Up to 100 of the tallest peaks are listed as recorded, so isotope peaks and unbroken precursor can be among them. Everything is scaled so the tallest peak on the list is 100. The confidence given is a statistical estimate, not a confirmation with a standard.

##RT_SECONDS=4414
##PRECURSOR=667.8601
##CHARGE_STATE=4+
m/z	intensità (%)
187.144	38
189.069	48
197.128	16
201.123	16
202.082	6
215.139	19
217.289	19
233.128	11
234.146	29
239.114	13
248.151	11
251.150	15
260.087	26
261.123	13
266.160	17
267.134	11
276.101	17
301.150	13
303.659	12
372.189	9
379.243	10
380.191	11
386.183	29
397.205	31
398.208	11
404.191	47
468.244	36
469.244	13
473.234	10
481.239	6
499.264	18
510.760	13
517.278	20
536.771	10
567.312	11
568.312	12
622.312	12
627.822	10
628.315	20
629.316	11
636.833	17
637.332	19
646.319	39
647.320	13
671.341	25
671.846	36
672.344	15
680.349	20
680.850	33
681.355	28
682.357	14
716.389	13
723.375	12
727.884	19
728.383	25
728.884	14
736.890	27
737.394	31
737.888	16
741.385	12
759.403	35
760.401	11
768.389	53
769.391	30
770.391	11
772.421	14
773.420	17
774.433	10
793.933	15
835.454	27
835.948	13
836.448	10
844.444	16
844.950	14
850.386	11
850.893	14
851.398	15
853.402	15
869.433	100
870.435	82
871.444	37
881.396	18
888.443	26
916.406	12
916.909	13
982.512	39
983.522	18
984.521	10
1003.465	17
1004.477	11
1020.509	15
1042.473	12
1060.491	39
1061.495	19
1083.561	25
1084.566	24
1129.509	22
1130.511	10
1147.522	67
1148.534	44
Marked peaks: 234.146 is y2; 397.205 is y3; 468.244 is y4; 567.312 is y5; 768.389 is y7; 869.433 is y8; 982.512 is y9; 1083.561 is y10; 844.444 is y23+++; 266.160 is b2; 379.243 is b3; 536.771 is b9++; 636.833 is b11++; 680.349 is b12++; 736.890 is b13++; 248.151 is b2-H2O; 627.822 is b11-H2O++; 628.315 is b11-NH3++; 671.341 is b12-H2O++; 671.846 is b12-NH3++; 727.884 is b13-H2O++; 728.383 is b13-NH3++; 835.454 is b15-NH3++; 301.150 is internal SNV; 372.189 is internal SNVA; 398.208 is y3 isotope; 469.244 is y4 isotope; 637.332 is b11++ isotope; 672.344 is b12-NH3++ isotope; 680.850 is b12++ isotope; 681.355 is b12++ 2nd isotope; 728.884 is b13-NH3++ isotope; 737.394 is b13++ isotope; 737.888 is b13++ 2nd isotope; 769.391 is y7 isotope; 770.391 is y7 2nd isotope; 870.435 is y8 isotope; 871.444 is y8 2nd isotope; 983.522 is y9 isotope; 984.521 is y9 2nd isotope; 1084.566 is y10 isotope
Possible peptides: {"HKLYKDSEATVSLLTITSNVAYSK": 0.99}
Mods: none | Molecular formula: C119H194N30O39 | Monoisotopic mass: 2667.4119 Da | Mass error: -0.2 ppm | Matched intensity: 48% | Protein match: Formate acetyltransferase (pfl, Q59934) | Protein positions: 591-614 | Observed mass: 2667.411 Da | Residues the ladder does not order: Y4-A9, T10-V11, S18-N19, S23-K24

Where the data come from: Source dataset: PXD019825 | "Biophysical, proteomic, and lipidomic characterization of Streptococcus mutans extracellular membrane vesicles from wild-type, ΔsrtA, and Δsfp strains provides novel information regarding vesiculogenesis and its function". Sample organism: Streptococcus mutans serotype C. Conditions of this sample: material: cytoplasmic membrane; medium: Terleckyj defined medium; genotype: wild type. Peptides were produced with trypsin as the protease. The peptides were measured on Q Exactive HF.